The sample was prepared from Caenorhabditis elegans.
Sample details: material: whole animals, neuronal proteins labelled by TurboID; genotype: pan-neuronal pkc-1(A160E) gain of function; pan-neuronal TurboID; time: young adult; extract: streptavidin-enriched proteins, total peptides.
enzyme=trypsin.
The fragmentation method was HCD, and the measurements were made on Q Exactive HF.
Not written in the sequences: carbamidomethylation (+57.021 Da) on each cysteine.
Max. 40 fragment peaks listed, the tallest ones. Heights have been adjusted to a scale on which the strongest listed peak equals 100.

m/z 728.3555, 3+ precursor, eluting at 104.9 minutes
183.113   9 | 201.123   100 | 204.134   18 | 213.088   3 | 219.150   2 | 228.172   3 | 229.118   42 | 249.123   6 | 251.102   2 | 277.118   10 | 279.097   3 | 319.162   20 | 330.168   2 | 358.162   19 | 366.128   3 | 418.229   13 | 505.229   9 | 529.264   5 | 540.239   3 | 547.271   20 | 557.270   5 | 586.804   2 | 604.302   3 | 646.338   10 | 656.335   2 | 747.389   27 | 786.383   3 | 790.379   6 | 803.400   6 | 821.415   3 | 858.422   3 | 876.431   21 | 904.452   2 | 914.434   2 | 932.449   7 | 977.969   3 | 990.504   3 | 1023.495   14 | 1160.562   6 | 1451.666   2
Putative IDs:
1) DLEFVKGENQFETVEVDGK: confident, 99%
PTMs: none | Molecular formula: C96H147N23O35 | Calculated mass: 2182.0430 Da | Mass error: +0.8 ppm | Bond coverage: 13 of 18 | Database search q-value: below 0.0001 | Protein: Elongation factor 2 (eef-2, P29691) | Neutral mass: 2182.045 Da
Fragment annotation:
y2: 204.134
y3: 319.162
y4: 418.229
y5: 547.271
y6: 646.338
y7: 747.389
y8: 876.431
y9: 1023.495
y13: 1451.666
y14^2: 790.379
y17^2: 977.969
b2: 229.118
b3: 358.162
b4: 505.229
b5: 604.302
b10: 1160.562
y5-H2O: 529.264
y8-H2O: 858.422
y16-H2O^2: 904.452
a2: 201.123
a3: 330.168
internal VK: 228.172
internal EF-CO: 249.123
internal EF: 277.118